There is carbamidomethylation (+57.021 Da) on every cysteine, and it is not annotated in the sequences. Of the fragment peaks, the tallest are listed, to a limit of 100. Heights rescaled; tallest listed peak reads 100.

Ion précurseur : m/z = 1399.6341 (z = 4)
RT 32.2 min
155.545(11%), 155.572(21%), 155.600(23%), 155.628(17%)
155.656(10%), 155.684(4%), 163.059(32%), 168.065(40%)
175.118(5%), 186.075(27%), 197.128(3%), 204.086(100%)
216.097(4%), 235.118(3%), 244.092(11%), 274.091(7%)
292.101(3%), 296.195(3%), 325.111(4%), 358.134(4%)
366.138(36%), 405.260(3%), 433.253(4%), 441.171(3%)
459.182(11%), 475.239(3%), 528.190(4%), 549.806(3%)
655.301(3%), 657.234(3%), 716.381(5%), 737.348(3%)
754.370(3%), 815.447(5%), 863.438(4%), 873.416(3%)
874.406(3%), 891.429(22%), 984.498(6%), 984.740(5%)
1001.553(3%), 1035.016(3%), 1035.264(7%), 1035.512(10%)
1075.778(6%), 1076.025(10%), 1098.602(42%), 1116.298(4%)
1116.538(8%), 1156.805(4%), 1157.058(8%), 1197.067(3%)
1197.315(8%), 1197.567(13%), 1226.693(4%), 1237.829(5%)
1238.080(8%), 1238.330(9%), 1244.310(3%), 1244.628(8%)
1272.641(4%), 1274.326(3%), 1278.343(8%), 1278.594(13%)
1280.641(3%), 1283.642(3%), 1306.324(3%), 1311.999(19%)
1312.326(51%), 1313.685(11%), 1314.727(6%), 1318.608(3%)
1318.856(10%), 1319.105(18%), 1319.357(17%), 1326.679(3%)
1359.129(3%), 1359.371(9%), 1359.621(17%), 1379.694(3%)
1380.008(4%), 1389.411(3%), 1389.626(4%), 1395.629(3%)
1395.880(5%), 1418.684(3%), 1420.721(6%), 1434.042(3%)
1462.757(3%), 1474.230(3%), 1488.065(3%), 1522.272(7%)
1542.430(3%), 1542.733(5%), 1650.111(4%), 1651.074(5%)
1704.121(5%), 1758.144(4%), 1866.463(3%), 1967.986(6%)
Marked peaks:
ox HexNAc-2H2O 168.07
y1 175.12
ox HexNAc-H2O 186.08
int(PV) 197.13
ox HexNAc 204.09
a2 216.10
int(HP) 235.12
b2 244.09
int(PVV) 296.20
b3 358.13
ox HexHexNAc 366.14
int(PVVH) 433.25
b4-H2O 441.17
b4 459.18
y3 475.24
ox Hex2HexNAc 528.19
y9^2+ 549.81
b6 655.30
y5 716.38
b7-NH3 737.35
b7 754.37
y6 815.45
a8 863.44
b8-H2O 873.42
b8-NH3 874.41
b8 891.43
y8 1001.55
Y2^4+ 1035.02
Y2^4+ iso1 1035.26
Y2^4+ iso2 1035.51
y9 1098.60
y10 1226.69
b12 1283.64
Y1^3+ 1312.00
Y1^3+ iso1 1312.33
y27^2+ 1420.72
ID: DQNTPVVHPPPTPGSCGHGGVVN[Glycan:HexNAc2Hex9]ISKPSVVQLNWR, fairly high
Theoretical neutral mass: 5594.5140 Da | Mass error: -1.2 ppm | Intensity explained: 50% | Precursor neutral mass: 5594.507 Da | Residues whose order the peaks leave open: D1-Q2, P5-V6, P9-T12, P13-S25, S28-V29, Q31-L32, N33-W34

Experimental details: Proteolysis: trypsin. Fragmentation = HCD.